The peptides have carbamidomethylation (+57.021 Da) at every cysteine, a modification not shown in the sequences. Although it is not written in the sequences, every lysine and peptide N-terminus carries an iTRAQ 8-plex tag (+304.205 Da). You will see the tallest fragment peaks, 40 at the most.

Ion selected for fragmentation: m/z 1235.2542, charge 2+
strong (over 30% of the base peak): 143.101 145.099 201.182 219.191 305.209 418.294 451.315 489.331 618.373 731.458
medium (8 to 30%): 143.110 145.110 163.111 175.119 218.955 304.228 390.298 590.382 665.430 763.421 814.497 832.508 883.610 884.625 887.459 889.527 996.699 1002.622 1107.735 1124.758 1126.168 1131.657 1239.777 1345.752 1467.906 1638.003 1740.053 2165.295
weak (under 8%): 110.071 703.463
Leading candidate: LAELTGIEVDQIKK - high
Formula: C90[13C]21H193N26[15N]3O32
Calculated mass: 2468.4982 Da
Cleavages seen: 13 of 13
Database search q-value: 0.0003
Precursor neutral mass: 2468.494 Da
Stretches of unproven order: none
Assigned peaks:
m/z 305.21: intact tag
m/z 390.30: a1
m/z 418.29: b1
m/z 451.32: y1
m/z 489.33: b2
m/z 590.38: a3
m/z 618.37: b3
m/z 703.46: a4
m/z 731.46: b4
m/z 814.50: b5-18
m/z 832.51: b5
m/z 883.61: y2
m/z 889.53: b6
m/z 996.70: y3
m/z 1002.62: b7
m/z 1107.74: y4-17
m/z 1124.76: y4
m/z 1131.66: b8
m/z 1239.78: y5
m/z 1345.75: b10
m/z 1467.91: y7
m/z 1638.00: y9

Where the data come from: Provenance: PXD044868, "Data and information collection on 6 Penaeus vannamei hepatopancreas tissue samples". The biological source of the sample is Penaeus vannamei. Experimental condition: material: hepatopancreas; treatment: white spot syndrome virus infection; time: 12 h post infection. Protease used: trypsin. Acquisition instrument: Q Exactive HF.